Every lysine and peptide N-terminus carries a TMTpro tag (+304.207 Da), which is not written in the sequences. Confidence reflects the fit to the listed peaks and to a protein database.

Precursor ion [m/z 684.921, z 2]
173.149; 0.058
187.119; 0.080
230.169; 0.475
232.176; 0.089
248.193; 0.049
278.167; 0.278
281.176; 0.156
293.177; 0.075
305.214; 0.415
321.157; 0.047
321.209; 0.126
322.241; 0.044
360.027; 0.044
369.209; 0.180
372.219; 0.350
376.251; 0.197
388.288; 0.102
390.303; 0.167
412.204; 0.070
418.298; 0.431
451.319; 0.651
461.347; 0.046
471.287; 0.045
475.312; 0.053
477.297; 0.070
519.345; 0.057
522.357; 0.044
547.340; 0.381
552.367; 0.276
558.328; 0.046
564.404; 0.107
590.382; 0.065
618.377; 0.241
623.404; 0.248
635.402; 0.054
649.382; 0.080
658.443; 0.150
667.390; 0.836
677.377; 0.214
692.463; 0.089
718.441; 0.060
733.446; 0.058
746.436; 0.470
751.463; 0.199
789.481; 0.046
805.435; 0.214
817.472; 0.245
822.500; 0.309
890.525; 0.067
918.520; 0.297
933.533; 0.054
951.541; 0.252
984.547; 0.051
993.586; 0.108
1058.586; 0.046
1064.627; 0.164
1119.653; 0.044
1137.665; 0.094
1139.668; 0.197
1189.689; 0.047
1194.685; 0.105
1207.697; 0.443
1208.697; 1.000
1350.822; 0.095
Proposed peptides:
- LEAQATK | 0.99
Matched intensity: 42%; Protein: Synemin (Synm, Q70IV5); Position in protein: 501-507; Taxon: Mus musculus; Residues whose order the peaks leave open: none
Marked peaks:
173.149; 0.058 <?>
187.119; 0.080 <?>
230.169; 0.475 <?>
232.176; 0.089 <?>
248.193; 0.049 <?>
278.167; 0.278 <?>
281.176; 0.156 <?>
293.177; 0.075 <?>
305.214; 0.415 <intact tag>
321.157; 0.047 <?>
321.209; 0.126 <?>
322.241; 0.044 <?>
360.027; 0.044 <?>
369.209; 0.180 <?>
372.219; 0.350 <?>
376.251; 0.197 <?>
388.288; 0.102 <?>
390.303; 0.167 <a1>
412.204; 0.070 <?>
418.298; 0.431 <b1>
451.319; 0.651 <y1>
461.347; 0.046 <?>
471.287; 0.045 <?>
475.312; 0.053 <?>
477.297; 0.070 <?>
519.345; 0.057 <a2>
522.357; 0.044 <?>
547.340; 0.381 <b2>
552.367; 0.276 <y2>
558.328; 0.046 <?>
564.404; 0.107 <?>
590.382; 0.065 <a3>
618.377; 0.241 <b3>
623.404; 0.248 <y3>
635.402; 0.054 <?>
649.382; 0.080 <?>
658.443; 0.150 <?>
667.390; 0.836 <?>
677.377; 0.214 <?>
692.463; 0.089 <?>
718.441; 0.060 <a4>
733.446; 0.058 <y4-H2O>
746.436; 0.470 <b4>
751.463; 0.199 <y4>
789.481; 0.046 <a5>
805.435; 0.214 <?>
817.472; 0.245 <b5>
822.500; 0.309 <y5>
890.525; 0.067 <a6>
918.520; 0.297 <b6>
933.533; 0.054 <y6-H2O>
951.541; 0.252 <y6>
984.547; 0.051 <?>
993.586; 0.108 <?>
1058.586; 0.046 <?>
1064.627; 0.164 <?>
1119.653; 0.044 <?>
1137.665; 0.094 <?>
1139.668; 0.197 <?>
1189.689; 0.047 <?>
1194.685; 0.105 <?>
1207.697; 0.443 <?>
1208.697; 1.000 <?>
1350.822; 0.095 <?>

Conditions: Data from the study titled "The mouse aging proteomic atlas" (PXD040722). The sample derives from Mus musculus. Conditions of this sample: strain: C57BL/6J; genotype: wild type; mixed in run: ages 6, 15, 24 and 30 months. Protease: trypsin. Analysis was carried out on Orbitrap Fusion Lumos.